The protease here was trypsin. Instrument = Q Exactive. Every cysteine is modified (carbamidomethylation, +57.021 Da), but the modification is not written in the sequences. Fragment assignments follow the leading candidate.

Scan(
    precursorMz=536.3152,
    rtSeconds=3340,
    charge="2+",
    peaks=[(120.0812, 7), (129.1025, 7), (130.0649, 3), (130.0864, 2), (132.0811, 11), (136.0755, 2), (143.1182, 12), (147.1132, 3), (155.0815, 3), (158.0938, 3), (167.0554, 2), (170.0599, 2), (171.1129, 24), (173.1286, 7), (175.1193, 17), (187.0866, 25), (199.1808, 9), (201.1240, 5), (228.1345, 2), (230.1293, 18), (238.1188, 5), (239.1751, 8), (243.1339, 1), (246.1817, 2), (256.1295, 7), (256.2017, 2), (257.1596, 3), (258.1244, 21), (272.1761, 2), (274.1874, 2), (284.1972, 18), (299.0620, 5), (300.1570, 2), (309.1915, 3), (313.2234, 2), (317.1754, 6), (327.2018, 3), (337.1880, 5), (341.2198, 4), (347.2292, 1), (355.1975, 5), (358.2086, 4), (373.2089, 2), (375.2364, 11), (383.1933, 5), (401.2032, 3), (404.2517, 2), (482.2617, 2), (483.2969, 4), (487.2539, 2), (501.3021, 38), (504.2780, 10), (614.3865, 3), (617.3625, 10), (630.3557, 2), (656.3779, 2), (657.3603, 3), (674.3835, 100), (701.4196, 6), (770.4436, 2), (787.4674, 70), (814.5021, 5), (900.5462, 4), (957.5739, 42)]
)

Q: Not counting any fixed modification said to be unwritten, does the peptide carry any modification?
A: No reportable modification.

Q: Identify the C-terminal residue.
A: K = lysine.

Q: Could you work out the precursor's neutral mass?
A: It comes to 1070.616 Da, via (m/z − 1.00728) × 2.

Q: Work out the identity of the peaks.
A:
129.1025	y1-H2O
130.0864	y1-NH3
147.1132	y1
230.1293	a2
246.1817	y2
258.1244	b2
347.2292	y3
404.2517	y4
483.2969	y5-H2O
501.3021	y5
614.3865	y6
701.4196	y7
814.5021	y8

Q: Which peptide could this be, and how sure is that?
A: AWISIPGTVK, 0.98
Looks chimeric with: IGIIGLETVR (2+, m/z 535.83): b2 171.1129, y1 175.1193, y2 274.1874, b3 284.1972, y3 375.2364, y4 504.2780, y5 617.3625, y6 674.3835, y7 787.4674, y8 900.5462, y9 957.5739